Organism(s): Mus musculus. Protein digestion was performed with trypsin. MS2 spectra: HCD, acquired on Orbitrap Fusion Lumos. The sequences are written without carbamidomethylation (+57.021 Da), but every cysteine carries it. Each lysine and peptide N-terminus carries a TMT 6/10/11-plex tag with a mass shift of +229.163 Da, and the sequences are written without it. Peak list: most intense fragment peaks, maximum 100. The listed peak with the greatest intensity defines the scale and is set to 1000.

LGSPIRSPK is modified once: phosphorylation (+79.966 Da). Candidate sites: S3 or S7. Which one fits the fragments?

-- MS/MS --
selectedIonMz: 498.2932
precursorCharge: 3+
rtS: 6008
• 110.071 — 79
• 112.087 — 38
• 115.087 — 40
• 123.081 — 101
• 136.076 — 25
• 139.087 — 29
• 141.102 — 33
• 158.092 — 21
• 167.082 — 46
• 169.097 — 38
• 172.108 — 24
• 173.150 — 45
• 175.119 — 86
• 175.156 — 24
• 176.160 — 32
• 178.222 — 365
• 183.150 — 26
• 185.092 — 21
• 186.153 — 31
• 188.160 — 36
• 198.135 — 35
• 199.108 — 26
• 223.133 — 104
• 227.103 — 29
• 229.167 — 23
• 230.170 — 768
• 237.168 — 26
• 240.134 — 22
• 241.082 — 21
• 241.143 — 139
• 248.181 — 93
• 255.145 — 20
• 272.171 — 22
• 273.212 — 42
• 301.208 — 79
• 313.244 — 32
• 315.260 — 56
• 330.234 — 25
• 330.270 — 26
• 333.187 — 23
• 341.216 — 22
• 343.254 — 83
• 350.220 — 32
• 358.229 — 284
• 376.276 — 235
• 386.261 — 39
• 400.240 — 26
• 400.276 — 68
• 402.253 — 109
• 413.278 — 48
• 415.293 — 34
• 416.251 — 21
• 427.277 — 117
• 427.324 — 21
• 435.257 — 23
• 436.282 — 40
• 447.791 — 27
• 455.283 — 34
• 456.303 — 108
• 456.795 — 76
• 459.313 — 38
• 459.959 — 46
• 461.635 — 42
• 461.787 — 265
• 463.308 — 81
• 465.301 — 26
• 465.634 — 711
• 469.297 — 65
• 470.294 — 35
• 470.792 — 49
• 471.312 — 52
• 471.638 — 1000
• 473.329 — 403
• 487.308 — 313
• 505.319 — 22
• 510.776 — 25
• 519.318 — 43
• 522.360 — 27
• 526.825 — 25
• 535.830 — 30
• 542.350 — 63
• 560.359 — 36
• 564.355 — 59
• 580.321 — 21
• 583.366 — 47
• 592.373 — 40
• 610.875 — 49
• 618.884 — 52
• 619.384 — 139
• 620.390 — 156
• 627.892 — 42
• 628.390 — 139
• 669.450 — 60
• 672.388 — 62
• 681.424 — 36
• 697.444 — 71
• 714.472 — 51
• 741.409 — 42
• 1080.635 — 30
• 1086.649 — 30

There is a fit between b6^2 at 427.277, b3 at 487.308 and b5 at 697.444 and S7, and none between b6^2 at 427.277, b3 at 487.308 and b5 at 697.444 and S3. The peptide is LGSPIRS(ph)PK, with the modification on S7.

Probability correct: 99%
Peaks accounted for:
mz,ion
112.087,imm R-NH3
230.170,intact tag
237.168,y2^2
315.260,a1
343.254,b1
376.276,y1
400.276,b2
427.277,b6^2
456.303,y2-NH3
459.313,a3
461.787,b7-H3PO4^2
465.634,precursor-H3PO4^3
469.297,b3-H2O
473.329,y2
487.308,b3
510.776,b7^2
526.825,y8-H3PO4^2
542.350,y3-H3PO4
669.450,a5
697.444,b5